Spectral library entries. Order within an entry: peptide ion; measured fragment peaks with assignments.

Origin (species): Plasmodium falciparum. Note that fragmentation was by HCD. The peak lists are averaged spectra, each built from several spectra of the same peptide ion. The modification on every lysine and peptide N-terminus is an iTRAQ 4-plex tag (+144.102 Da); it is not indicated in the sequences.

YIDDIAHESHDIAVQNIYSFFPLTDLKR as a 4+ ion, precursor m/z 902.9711
1) (1530.854; 89) "y11"
2) (1367.782; 173) "y10"
3) (1280.752; 104) "y9"
4) (1157.620; 71)
5) (1156.571; 71)
6) (1133.682; 206) "y8"
7) (1040.517; 161) "b17^2+ isotope"
8) (1040.018; 102) "b17^2+"
9) (986.612; 999) "y7"
10) (985.610; 62)
11) (983.475; 403) "b16^2+"
12) (972.487; 63) "b7"
13) (944.022; 70)
14) (935.510; 95)
15) (926.454; 294) "b15^2+"
16) (889.560; 74) "y6"
17) (871.450; 64)
18) (862.425; 319) "b14^2+"
19) (844.140; 66)
20) (835.434; 152) "b6"
21) (812.890; 706) "b13^2+"
22) (806.443; 135)
23) (778.766; 69)
24) (777.372; 358) "b12^2+"
25) (776.475; 72) "y5"
26) (766.430; 87) "y11^2+ isotope"
27) (765.923; 83) "y11^2+"
28) (764.392; 129) "b5"
29) (763.879; 65)
30) (763.378; 63)
31) (739.390; 102)
32) (720.830; 594) "b11^2+"
33) (708.379; 89)
34) (706.423; 65)
35) (693.682; 97) "b17^3+"
36) (656.320; 279) "b16^3+ isotope"
37) (655.986; 186) "b16^3+"
38) (651.309; 272) "b4"
39) (649.317; 63)
40) (617.974; 182) "b15^3+"
41) (594.786; 76) "b9^2+"
42) (592.322; 154)
43) (574.312; 124)
44) (567.344; 164) "y8^2+"
45) (560.401; 166) "y3"
46) (551.271; 71) "b8^2+"
47) (542.263; 209) "b13^3+"
48) (536.282; 132) "b3"
49) (518.585; 76) "b12^3+"
50) (493.810; 418) "y7^2+"
51) (395.254; 106)
52) (390.284; 71)
53) (308.174; 91) "b1"
54) (291.215; 194)
55) (282.169; 64)
56) (280.704; 87) "y3^2+"
57) (243.109; 119) "internal-QN"
58) (228.134; 105) "internal-VQ"
59) (211.010; 93)
60) (200.140; 72) "internal-VQ-CO"
61) (175.119; 129) "y1"
62) (173.519; 112)
63) (145.108; 173) "whole tag"
64) (136.076; 179) "immonium Y"
Confidence: confident

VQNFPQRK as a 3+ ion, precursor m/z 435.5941
1) (1016.563; 45)
2) (933.538; 75) "y6"
3) (917.498; 45)
4) (916.513; 23) "y6-NH3"
5) (888.466; 58)
6) (819.497; 48) "y5"
7) (789.398; 46)
8) (672.427; 256) "y4"
9) (661.342; 41)
10) (655.401; 299) "y4-NH3"
11) (633.348; 150) "b4"
12) (620.365; 51)
13) (605.353; 73) "a4"
14) (580.836; 999)
15) (580.336; 49)
16) (579.835; 35)
17) (572.323; 67)
18) (563.318; 37)
19) (558.348; 64) "y3-NH3"
20) (547.299; 30)
21) (541.321; 162)
22) (540.338; 36)
23) (536.787; 41)
24) (531.302; 482) "y7^2+"
25) (530.802; 23)
26) (528.326; 26)
27) (522.790; 357) "y7-NH3^2+"
28) (522.297; 147)
29) (516.789; 295)
30) (514.279; 24)
31) (513.784; 30)
32) (508.276; 28)
33) (486.279; 347) "b3"
34) (467.273; 137) "y6^2+"
35) (458.760; 35) "y6-NH3^2+"
36) (458.286; 55) "a3"
37) (447.316; 27) "y2"
38) (430.290; 73) "y2-NH3"
39) (429.919; 65) "precursor-NH3^3+"
40) (412.279; 26)
41) (410.251; 86) "y5^2+"
42) (402.245; 70)
43) (400.230; 57)
44) (388.267; 24)
45) (375.951; 48)
46) (372.237; 33) "b2"
47) (357.940; 26)
48) (336.717; 66) "y4^2+"
49) (331.957; 29)
50) (328.204; 44) "y4-NH3^2+"
51) (319.690; 31)
52) (291.215; 285) "y1"
53) (249.956; 99)
54) (244.178; 35) "b1"
55) (228.182; 25)
56) (226.119; 41) "internal-PQ"
57) (225.098; 27)
58) (216.183; 27) "a1"
59) (181.061; 36)
60) (175.119; 45)
61) (152.070; 31)
62) (145.109; 124) "whole tag"
63) (136.076; 28)
64) (110.071; 38)
Confidence: confident

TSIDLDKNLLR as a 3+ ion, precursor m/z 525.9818
1) (907.537; 465)
2) (907.384; 135)
3) (850.442; 164)
4) (839.419; 166)
5) (826.516; 107)
6) (792.351; 107)
7) (789.409; 122) "b6"
8) (778.495; 196)
9) (742.368; 238)
10) (725.463; 102)
11) (716.417; 579)
12) (680.411; 85)
13) (665.894; 230) "y10^2+"
14) (665.412; 273)
15) (648.345; 162)
16) (644.870; 138) "b9^2+"
17) (643.424; 95)
18) (630.873; 102)
19) (615.317; 217)
20) (612.383; 249)
21) (595.299; 571)
22) (593.293; 85)
23) (588.327; 207) "b8^2+"
24) (565.835; 96) "y8^2+"
25) (561.299; 440) "b4"
26) (551.369; 238)
27) (549.315; 150)
28) (547.287; 255)
29) (538.278; 82)
30) (535.300; 106)
31) (533.288; 394)
32) (521.247; 113)
33) (520.630; 235) "precursor-NH3^3+ isotope"
34) (520.303; 130) "precursor-NH3^3+"
35) (519.978; 100) "precursor-H2O^3+"
36) (518.347; 96)
37) (517.812; 191)
38) (517.315; 132)
39) (511.306; 100)
40) (508.322; 770) "y7^2+"
41) (501.278; 191)
42) (499.300; 147)
43) (486.277; 103)
44) (478.758; 86)
45) (474.807; 107)
46) (464.759; 121)
47) (454.278; 87)
48) (450.247; 146)
49) (438.283; 171)
50) (420.213; 172)
51) (404.726; 112)
52) (404.298; 485)
53) (402.247; 128)
54) (394.267; 736) "y5^2+"
55) (390.283; 94)
56) (378.247; 234)
57) (348.236; 117)
58) (291.215; 999)
59) (246.192; 86)
60) (217.133; 100)
61) (175.119; 166) "y1"
62) (145.109; 325) "whole tag"
63) (136.076; 245)
64) (110.071; 108)
Confidence: confident

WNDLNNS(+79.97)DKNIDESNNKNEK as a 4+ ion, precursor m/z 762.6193
1) (945.803; 44)
2) (935.802; 171)
3) (930.125; 118)
4) (905.924; 38)
5) (888.100; 48)
6) (874.439; 39)
7) (860.952; 49)
8) (850.416; 77) "b12-H3PO4^2+"
9) (806.412; 37)
10) (797.414; 172)
11) (797.081; 41)
12) (796.904; 45) "y11^2+"
13) (791.743; 43)
14) (788.382; 39) "b5 isotope"
15) (787.390; 63) "b5"
16) (782.140; 39)
17) (758.865; 42)
18) (742.874; 61)
19) (738.374; 929) "precursor-H3PO4^4+ isotope"
20) (738.125; 999) "precursor-H3PO4^4+"
21) (737.877; 180)
22) (737.627; 76)
23) (734.118; 240)
24) (733.868; 251)
25) (733.619; 101)
26) (730.111; 52)
27) (729.355; 54)
28) (684.360; 79)
29) (683.351; 57) "y9^2+"
30) (679.336; 55) "b9-H3PO4^2+"
31) (673.342; 98) "b4"
32) (660.682; 202) "y13^3+"
33) (660.344; 49)
34) (660.021; 46)
35) (625.832; 351) "y8^2+"
36) (624.832; 45)
37) (622.341; 728) "y12^3+"
38) (622.006; 37)
39) (616.824; 119) "y8-H2O^2+"
40) (616.667; 70)
41) (615.357; 49) "internal-DKNI"
42) (610.328; 38)
43) (590.351; 46)
44) (575.338; 50)
45) (568.321; 37)
46) (561.310; 195) "y7^2+"
47) (560.258; 570) "b3"
48) (534.300; 97) "y3"
49) (531.289; 50)
50) (518.294; 37)
51) (509.782; 40)
52) (460.773; 41) "y5^2+"
53) (445.231; 42) "b2"
54) (424.540; 50)
55) (424.501; 50)
56) (424.462; 38)
57) (424.405; 41)
58) (420.257; 56) "y2"
59) (403.752; 63) "y4^2+"
60) (402.245; 40) "y2-H2O"
61) (291.215; 226) "y1"
62) (145.108; 114) "whole tag"
63) (136.075; 39)
64) (136.061; 45)
Confidence: confident

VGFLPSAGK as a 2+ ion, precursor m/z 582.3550
1) (1019.601; 106)
2) (920.532; 127) "y8"
3) (863.510; 22) "y7"
4) (716.442; 134) "y6"
5) (603.358; 999) "y5"
6) (602.359; 22)
7) (585.347; 47) "y5-H2O"
8) (573.350; 15) "precursor-H2O^2+"
9) (561.352; 198) "b4"
10) (533.357; 91) "a4"
11) (516.289; 24)
12) (506.305; 130) "y4"
13) (498.279; 11)
14) (488.294; 22) "y4-H2O"
15) (459.256; 31)
16) (448.267; 499) "b3"
17) (447.282; 17)
18) (420.272; 379) "a3"
19) (419.273; 161) "y3"
20) (348.235; 232) "y2"
21) (318.181; 11) "internal-GFL"
22) (313.151; 10) "internal-PSAG"
23) (304.165; 24)
24) (302.182; 13) "y5^2+"
25) (301.198; 61) "b2"
26) (291.214; 230) "y1"
27) (256.129; 12) "internal-PSA"
28) (244.178; 92) "b1"
29) (238.118; 15) "internal-PSA-H2O"
30) (228.183; 34)
31) (216.183; 86) "a1"
32) (205.097; 11) "internal-GF"
33) (185.092; 14) "internal-PS"
34) (157.097; 12) "internal-PS-CO"
35) (145.109; 411) "whole tag"
36) (110.071; 56)
Confidence: confident